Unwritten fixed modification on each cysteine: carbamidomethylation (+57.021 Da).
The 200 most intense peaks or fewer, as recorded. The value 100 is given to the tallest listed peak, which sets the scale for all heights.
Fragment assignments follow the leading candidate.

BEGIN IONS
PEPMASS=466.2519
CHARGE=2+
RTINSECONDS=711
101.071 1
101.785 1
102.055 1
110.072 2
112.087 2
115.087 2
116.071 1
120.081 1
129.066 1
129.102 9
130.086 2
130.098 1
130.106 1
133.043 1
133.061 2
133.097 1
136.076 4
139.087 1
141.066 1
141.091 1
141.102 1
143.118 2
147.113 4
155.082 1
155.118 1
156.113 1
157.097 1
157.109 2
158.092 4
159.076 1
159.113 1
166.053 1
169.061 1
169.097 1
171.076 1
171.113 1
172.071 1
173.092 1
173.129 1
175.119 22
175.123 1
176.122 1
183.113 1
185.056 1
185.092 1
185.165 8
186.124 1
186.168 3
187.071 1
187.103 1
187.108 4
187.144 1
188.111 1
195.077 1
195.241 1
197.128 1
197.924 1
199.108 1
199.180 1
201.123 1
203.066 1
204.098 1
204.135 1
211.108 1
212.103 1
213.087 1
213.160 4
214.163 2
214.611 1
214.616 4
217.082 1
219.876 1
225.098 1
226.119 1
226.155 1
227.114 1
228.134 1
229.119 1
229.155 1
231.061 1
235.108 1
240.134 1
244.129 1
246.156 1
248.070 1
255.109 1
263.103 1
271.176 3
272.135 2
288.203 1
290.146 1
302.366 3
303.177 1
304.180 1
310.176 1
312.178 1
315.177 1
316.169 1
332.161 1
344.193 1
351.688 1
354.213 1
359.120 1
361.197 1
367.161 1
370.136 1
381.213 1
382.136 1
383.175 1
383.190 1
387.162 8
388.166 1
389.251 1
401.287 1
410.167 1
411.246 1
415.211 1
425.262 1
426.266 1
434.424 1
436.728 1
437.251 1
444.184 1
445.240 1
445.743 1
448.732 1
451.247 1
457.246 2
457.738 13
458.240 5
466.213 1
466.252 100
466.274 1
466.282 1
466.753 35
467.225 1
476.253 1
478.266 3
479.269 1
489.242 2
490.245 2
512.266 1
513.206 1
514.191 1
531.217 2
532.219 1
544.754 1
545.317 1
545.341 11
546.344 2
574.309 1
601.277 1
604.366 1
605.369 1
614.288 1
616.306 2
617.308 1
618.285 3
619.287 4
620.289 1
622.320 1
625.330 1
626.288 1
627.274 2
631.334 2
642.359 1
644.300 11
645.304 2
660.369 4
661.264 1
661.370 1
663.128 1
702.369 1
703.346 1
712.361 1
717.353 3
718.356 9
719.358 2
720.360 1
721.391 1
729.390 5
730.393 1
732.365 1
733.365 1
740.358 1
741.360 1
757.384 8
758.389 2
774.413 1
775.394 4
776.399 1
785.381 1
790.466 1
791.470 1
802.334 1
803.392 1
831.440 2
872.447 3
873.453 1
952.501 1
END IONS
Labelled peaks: 175.119 -> y1, 288.203 -> y2, 401.287 -> y3, 545.341 -> y5, 660.369 -> y6, 775.394 -> y7, 272.135 -> b2, 387.162 -> b3, 444.184 -> b4, 531.217 -> b5, 644.300 -> b6, 757.384 -> b7, 157.109 -> y1-H2O, 158.092 -> y1-NH3, 271.176 -> y2-NH3, 642.359 -> y6-H2O, 255.109 -> b2-NH3, 370.136 -> b3-NH3, 513.206 -> b5-H2O, 514.191 -> b5-NH3, 626.288 -> b6-H2O, 627.274 -> b6-NH3, 740.358 -> b7-NH3, 616.306 -> a6, 729.390 -> a7, 457.246 -> parent-H2O 2+, 457.738 -> parent-NH3 2+, 466.252 -> parent 2+, 173.129 -> int. SL-CO, 183.113 -> int. SL-H2O, 201.123 -> int. SL, 203.066 -> int. DD-CO, 231.061 -> int. DD, 112.087 -> immonium R-NH3, 176.122 -> y1 13C, 388.166 -> b3 13C, 458.240 -> parent-NH3 2+ 13C, 466.753 -> parent 2+ 13C, 532.219 -> b5 13C, 546.344 -> y5 13C, 617.308 -> a6 13C, 645.304 -> b6 13C, 661.370 -> y6 13C, 730.393 -> a7 13C, 741.360 -> b7-NH3 13C, 758.389 -> b7 13C, 776.399 -> y7 13C
Putative IDs:
1. RDDGSLIR - 99%
Modified residues: none
Formula: C37H66N14O14
Calculated mass: 930.4883 Da
Precursor mass error: +1.0 ppm
Bonds covered: 7 of 7
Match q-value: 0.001
Species: Legionella pneumophila
Measured neutral mass: 930.489 Da
Stretches of unproven order: none

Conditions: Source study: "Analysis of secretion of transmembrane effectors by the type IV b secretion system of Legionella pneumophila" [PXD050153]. Sample from Legionella pneumophila. Digestion protease: trypsin. Precursors were fragmented using HCD; instrument: Q Exactive.